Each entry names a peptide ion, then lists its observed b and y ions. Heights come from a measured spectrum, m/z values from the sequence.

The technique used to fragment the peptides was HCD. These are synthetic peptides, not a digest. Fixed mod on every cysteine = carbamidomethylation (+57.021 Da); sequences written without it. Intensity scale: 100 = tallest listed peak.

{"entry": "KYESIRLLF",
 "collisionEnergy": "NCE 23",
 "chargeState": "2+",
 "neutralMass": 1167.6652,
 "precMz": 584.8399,
 "peaks": [[1040.578,100,"y8"],[502.300,86,"b8(2+)"],[877.514,55,"y7"],[748.472,24,"y6"],[292.166,18,"b2"],[166.086,14,"y1"],[421.208,10,"b3"],[548.355,6,"y4"],[445.758,5,"b7(2+)"],[1003.594,5,"b8"],[279.170,4,"y2"],[621.324,4,"b5"],[661.440,4,"y5"],[890.509,4,"b7"],[520.792,3,"y8(2+)"],[777.425,3,"b6"],[508.240,2,"b4"]]}

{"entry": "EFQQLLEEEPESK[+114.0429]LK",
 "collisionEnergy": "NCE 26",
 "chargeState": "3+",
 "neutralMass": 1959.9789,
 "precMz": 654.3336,
 "peaks": [[815.462,100,"y6"],[408.235,81,"y6(2+)"],[658.341,19,"y10(2+)"],[646.320,14,"b5"],[714.883,14,"y11(2+)"],[589.367,13,"y4"],[778.912,13,"y12(2+)"],[1073.547,12,"y8"],[759.404,11,"b6"],[944.505,11,"y7"],[601.799,9,"y9(2+)"],[718.409,9,"y5"],[842.941,8,"y13(2+)"],[888.446,8,"b7"],[1017.489,7,"b8"],[1202.590,7,"y9"],[533.235,6,"b4"],[147.113,3,"y1"],[260.197,3,"y2"],[277.118,3,"b2"],[405.177,3,"b3"],[502.335,3,"y3"],[537.277,3,"y8(2+)"],[1146.531,3,"b9"],[1315.674,3,"y10"],[472.756,1,"y7(2+)"],[916.475,1,"y14(2+)"]]}

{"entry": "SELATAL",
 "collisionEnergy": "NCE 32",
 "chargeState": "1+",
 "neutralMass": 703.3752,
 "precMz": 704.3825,
 "peaks": [[217.082,100,"b2"],[330.166,98,"b3"],[401.203,29,"b4"],[203.139,23,"y2"],[502.251,14,"b5"],[304.187,11,"y3"],[573.288,6,"b6"],[375.224,5,"y4"],[132.102,4,"y1"]]}

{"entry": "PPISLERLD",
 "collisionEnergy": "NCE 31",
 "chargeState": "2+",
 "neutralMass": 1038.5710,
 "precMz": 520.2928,
 "peaks": [[732.389,100,"y6"],[942.525,80,"y8"],[471.766,54,"y8(2+)"],[845.473,42,"y7"],[397.232,9,"b7(2+)"],[645.357,8,"y5"],[532.273,6,"y4"],[195.113,5,"b2"],[308.197,5,"b3"],[403.230,4,"y3"],[453.774,4,"b8(2+)"],[395.229,2,"b4"],[508.313,2,"b5"]]}